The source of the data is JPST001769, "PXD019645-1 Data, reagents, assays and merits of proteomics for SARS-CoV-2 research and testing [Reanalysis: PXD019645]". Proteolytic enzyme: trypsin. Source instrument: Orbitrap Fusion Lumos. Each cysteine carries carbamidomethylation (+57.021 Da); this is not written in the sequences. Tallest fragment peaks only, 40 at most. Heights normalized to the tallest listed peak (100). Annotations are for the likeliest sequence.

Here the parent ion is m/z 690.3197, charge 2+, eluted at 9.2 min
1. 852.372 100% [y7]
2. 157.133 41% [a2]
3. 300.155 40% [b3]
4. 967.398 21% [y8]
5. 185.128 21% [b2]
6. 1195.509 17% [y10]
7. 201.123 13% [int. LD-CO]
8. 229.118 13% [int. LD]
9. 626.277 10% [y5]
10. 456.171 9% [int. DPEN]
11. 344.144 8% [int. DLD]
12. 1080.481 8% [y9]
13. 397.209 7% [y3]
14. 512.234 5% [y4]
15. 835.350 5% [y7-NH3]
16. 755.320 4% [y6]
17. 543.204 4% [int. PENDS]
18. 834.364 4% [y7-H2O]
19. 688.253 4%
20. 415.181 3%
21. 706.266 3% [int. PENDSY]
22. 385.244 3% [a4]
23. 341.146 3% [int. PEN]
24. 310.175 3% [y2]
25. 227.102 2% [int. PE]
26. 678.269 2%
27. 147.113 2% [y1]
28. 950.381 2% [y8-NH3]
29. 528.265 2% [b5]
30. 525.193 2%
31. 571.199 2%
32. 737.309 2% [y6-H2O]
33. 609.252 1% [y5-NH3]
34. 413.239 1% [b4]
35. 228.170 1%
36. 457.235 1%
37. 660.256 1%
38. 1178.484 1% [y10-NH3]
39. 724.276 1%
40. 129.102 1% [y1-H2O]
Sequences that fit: {"ALDLDPENDSYK": "99%"}
PTMs: none
Chemical formula: C59H90N14O24
Mass error: -0.3 ppm
Matched intensity: 95%